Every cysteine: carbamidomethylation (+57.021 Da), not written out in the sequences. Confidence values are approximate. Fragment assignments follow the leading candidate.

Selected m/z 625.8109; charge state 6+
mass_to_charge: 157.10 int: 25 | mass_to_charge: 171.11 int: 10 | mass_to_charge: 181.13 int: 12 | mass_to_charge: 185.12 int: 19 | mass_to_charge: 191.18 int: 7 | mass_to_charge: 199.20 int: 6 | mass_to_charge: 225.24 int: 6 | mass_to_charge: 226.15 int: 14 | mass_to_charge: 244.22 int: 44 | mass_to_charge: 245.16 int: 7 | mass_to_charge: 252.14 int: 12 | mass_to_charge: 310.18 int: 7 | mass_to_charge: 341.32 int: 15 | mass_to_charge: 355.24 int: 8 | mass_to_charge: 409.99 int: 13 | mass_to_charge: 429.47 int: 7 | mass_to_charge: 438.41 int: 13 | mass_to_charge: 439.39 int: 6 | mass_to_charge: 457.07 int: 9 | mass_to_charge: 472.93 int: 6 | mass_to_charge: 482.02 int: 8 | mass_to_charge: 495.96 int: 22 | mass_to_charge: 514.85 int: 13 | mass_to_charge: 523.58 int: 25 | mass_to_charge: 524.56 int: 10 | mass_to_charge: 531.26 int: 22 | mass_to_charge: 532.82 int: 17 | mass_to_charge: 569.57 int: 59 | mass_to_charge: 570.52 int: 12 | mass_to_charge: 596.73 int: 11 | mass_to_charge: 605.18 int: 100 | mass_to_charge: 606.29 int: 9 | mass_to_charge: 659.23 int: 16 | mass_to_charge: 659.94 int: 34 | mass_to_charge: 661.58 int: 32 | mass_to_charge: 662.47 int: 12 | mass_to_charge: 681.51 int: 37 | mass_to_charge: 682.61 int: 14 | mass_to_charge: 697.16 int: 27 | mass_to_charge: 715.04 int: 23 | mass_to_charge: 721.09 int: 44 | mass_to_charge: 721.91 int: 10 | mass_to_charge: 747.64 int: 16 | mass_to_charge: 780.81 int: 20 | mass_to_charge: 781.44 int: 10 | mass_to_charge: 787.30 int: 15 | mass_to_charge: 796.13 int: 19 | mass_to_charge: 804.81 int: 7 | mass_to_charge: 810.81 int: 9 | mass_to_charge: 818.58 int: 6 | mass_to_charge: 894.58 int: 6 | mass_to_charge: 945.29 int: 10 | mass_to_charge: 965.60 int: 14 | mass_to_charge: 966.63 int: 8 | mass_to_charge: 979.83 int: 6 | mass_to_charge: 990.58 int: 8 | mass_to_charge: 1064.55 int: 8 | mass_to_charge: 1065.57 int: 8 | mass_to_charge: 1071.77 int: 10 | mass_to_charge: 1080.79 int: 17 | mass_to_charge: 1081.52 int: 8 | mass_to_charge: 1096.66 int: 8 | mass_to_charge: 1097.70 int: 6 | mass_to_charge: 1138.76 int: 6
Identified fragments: 157.10 = a2 or b3(2+); 185.12 = b2; 226.15 = y2-18; 244.22 = y2; 341.32 = y6(2+); 355.24 = y3-17; 409.99 = y7(2+); 495.96 = y9(2+); 532.82 = b10(2+); 569.57 = y10(2+); 605.18 = y11(2+); 661.58 = y12(2+); 681.51 = y6; 682.61 = y6 13C; 697.16 = y13(2+); 721.09 = b21(3+); 796.13 = y15(2+); 818.58 = y7; 945.29 = b18(2+) or b9-18; 990.58 = y9; 1064.55 = b10; 1071.77 = b21-18(2+); 1080.79 = b21(2+)
Proposed sequence: SPQN(deam)SHSHSTPSSSVRPNSPSPTALAFGDHPIVQPK - likely, 65% / SPQ(deam)NSHSHSTPSSSVRPNSPSPTALAFGDHPIVQPK - long shot, 10% / SPQNSHSHSTPSSSVRPN(deam)SPSPTALAFGDHPIVQPK - long shot, 5%
Positional isomers that this scan does not fully resolve.
Neutral mass: 3748.822 Da

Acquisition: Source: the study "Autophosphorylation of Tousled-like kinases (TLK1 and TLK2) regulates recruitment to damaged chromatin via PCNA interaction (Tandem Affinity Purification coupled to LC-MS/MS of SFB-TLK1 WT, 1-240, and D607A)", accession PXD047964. Species sampled: Homo sapiens. Conditions of this sample: strain: HEK293T; material: cells; treatment: tandem affinity purification with SFB-TLK1 bait; extract: streptavidin and S-protein affinity purified complexes. Peptides were produced with trypsin as the protease. Instrument: Orbitrap Fusion Lumos. Fragment masses are of low resolution, good to about 0.5 m/z.